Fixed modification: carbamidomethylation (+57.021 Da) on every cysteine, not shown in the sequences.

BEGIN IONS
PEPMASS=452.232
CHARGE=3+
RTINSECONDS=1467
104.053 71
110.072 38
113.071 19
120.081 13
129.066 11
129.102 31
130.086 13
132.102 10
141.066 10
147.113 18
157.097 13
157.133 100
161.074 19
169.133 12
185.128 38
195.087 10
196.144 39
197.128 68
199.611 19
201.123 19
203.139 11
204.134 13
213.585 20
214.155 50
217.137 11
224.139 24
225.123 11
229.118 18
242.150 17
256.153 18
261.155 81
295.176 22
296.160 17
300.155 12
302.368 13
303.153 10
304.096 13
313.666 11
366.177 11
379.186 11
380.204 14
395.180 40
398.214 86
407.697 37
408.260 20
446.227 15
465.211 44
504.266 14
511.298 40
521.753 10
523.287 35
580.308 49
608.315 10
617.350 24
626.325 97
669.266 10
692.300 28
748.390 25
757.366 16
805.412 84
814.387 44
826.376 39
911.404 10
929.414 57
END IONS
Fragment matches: 104.053 [imm M] | 110.072 [imm H] | 129.102 [y1-H2O] | 130.086 [y1-NH3] | 147.113 [y1] | 157.133 [int LA-CO] | 185.128 [int LA] | 195.087 [int HG] | 199.611 [y4++] | 201.123 [int LD-CO] | 204.134 [y2] | 214.155 [a2] | 224.139 [b2-H2O] | 225.123 [b2-NH3] | 229.118 [int LD] | 242.150 [b2] | 256.153 [y5++] | 261.155 [y3] | 295.176 [b3-H2O] | 296.160 [b3-NH3] | 300.155 [int ALD] | 304.096 [int DGM] | 313.666 [y6++] | 366.177 [int DIH] | 379.186 [y7++] | 380.204 [y4-H2O] | 398.214 [y4] | 407.697 [y8++] | 408.260 [b4-H2O] | 446.227 [p-H2O+++] | 465.211 [y9++] | 511.298 [y5] | 521.753 [y10++] | 523.287 [b5-H2O] | 580.308 [b6-H2O] | 608.315 [y6-H2O] | 626.325 [y6] | 757.366 [y7] | 814.387 [y8] | 826.376 [b8-H2O] | 911.404 [y9-H2O] | 929.414 [y9]
Candidate peptides:
1) QLALDGMDIHGGK (prob. 99%)
Elemental formula: C57H95N17O19S | Calculated monoisotopic mass: 1353.6711 Da | Explained intensity: 72% | Bonds covered: 11 of 12 | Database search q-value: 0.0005 | Order taken from the database: Q1-L2

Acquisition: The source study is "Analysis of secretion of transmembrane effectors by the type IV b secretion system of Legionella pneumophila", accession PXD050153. The sample was taken from Legionella pneumophila. The enzyme used for digestion was trypsin. Instrument used: Q Exactive. Fragmentation used: HCD.